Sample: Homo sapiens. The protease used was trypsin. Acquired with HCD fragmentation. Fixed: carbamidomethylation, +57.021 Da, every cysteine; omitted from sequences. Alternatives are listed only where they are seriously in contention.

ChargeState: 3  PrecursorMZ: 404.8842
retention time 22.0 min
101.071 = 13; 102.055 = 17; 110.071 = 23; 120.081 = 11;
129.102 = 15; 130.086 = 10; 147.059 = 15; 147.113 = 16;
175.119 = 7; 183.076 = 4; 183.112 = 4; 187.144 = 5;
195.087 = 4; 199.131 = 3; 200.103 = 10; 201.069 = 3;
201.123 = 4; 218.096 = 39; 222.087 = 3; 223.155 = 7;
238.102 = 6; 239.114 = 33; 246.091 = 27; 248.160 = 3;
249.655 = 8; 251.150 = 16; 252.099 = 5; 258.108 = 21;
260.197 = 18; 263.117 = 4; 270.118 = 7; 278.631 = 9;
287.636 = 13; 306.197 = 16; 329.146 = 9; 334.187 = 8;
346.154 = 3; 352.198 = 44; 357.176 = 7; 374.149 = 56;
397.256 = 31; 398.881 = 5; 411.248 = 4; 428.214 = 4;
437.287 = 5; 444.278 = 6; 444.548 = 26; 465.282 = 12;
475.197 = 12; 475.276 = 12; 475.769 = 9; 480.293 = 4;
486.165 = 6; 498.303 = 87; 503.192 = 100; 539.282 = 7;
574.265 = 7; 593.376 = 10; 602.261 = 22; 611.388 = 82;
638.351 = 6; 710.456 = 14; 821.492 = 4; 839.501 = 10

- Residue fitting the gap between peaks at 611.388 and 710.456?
  The match is valine (V): gap 99.068, residue mass 99.068.

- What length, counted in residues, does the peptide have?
  It contains 10 residues.

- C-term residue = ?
  The residue is lysine (K).

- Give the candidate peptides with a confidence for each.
  [+43.0058]-MAQEVLTHLK (firm, 99%)

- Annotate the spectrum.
  101.07 → Imm-Q
102.06 → Imm-E
110.07 → Imm-H
129.10 → y1-H2O
130.09 → y1-NH3
147.06 → a1
147.11 → y1
199.13 → y3^2
200.10 → int(AQ)
218.10 → a2
223.16 → int(HL-CO)
239.11 → int(TH)
246.09 → b2
249.66 → y4^2
251.15 → int(HL)
258.11 → int(QE)
260.20 → y2
306.20 → y5^2
329.15 → int(AQE)
334.19 → int(LTH-H2O)
346.15 → a3
352.20 → int(LTH)
357.18 → int(QEV)
374.15 → b3
397.26 → y3
398.88 → parent-H2O^3
411.25 → y7-H2O^2
428.21 → int(AQEV)
465.28 → int(LTHL)
475.20 → a4
475.28 → y8-H2O^2
475.77 → y8-NH3^2
480.29 → y4-H2O
486.17 → b4-NH3
498.30 → y4
503.19 → b4
574.27 → a5
593.38 → y5-H2O
602.26 → b5
611.39 → y5
710.46 → y6
821.49 → y7-H2O
839.50 → y7